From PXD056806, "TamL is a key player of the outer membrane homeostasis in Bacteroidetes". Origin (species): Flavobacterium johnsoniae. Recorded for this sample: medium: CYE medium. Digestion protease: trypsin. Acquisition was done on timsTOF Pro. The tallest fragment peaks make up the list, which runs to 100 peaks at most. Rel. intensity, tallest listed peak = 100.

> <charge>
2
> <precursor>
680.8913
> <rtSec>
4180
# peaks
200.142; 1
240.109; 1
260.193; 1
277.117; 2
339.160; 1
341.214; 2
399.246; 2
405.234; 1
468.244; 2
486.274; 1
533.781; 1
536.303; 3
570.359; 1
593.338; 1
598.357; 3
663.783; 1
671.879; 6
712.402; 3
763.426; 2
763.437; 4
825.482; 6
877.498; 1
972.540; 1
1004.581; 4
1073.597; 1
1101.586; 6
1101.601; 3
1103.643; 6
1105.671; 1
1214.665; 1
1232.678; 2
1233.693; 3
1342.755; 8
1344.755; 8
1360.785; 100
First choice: KEVQINIFEIK, probability 0.99
Modifications: none
Calculated mass: 1359.7762 Da
Bond coverage: 9 of 10
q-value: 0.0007
From protein: Small ribosomal subunit protein uS3 (rpsC, A5FMZ4)
Protein's organism: Flavobacterium johnsoniae
Order taken from the database: Q4-I5
Annotation: 260.19 y2 | 468.24 b4-NH3 | 536.30 y4 | 570.36 a5 | 598.36 b5 | 671.88 precursor-H2O++ | 712.40 b6 | 763.44 y6 | 825.48 b7 | 972.54 b8 | 1004.58 y8 | 1073.60 a9 | 1101.60 b9 | 1103.64 y9 | 1214.67 b10 | 1232.68 y10 | 1360.79 precursor